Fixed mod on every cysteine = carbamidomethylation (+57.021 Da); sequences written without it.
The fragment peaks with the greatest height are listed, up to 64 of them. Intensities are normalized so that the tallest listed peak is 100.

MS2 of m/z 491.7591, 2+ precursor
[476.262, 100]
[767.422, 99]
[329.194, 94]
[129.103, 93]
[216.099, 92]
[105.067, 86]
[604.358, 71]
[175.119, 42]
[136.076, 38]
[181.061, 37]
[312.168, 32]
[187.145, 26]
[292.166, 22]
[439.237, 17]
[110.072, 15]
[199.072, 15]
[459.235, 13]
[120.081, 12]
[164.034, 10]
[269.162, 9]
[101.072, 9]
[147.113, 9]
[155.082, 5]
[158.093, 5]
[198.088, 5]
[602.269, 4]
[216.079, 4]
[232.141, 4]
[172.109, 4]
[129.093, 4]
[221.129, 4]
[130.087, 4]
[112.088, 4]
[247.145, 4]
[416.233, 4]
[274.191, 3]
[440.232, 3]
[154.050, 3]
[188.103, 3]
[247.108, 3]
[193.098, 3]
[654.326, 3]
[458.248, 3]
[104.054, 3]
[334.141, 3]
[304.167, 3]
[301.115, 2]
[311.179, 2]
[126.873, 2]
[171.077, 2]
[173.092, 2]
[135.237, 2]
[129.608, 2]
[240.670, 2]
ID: SQYKFPGR (99%)
PTMs: none
Elemental formula: C45H67N13O12
Monoisotopic mass: 981.5032 Da
Cleavages seen: 6 of 7
Protein: 60S ribosomal protein L10 (NCU08964, Q7S7F0)
Location: 155-162
Interpreted peaks: y4 476.262; y6 767.422; y3 329.194; b2 216.099; y5 604.358; y1 175.119; Imm-Y 136.076; y3-NH3 312.168; internal YK 292.166; internal YKF 439.237; b2-NH3 199.072; y4-NH3 459.235; Imm-F 120.081; Imm-Q 101.072; internal PG 155.082; y1-NH3 158.093; b2-H2O 198.088; y2 232.141; Imm-R-NH3 112.088; a2 188.103; b5 654.326

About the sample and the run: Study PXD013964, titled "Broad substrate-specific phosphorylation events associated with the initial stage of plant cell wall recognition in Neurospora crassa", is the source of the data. Organism of origin: Neurospora crassa. Conditions of this sample: strain: FGSC 2489; genotype: wild type; medium: Vogel's salts, pre-grown on 2% sucrose; treatment: D-xylose; dose: 2 mM; time: 2 minute. The protease here was trypsin. Instrument: Q Exactive.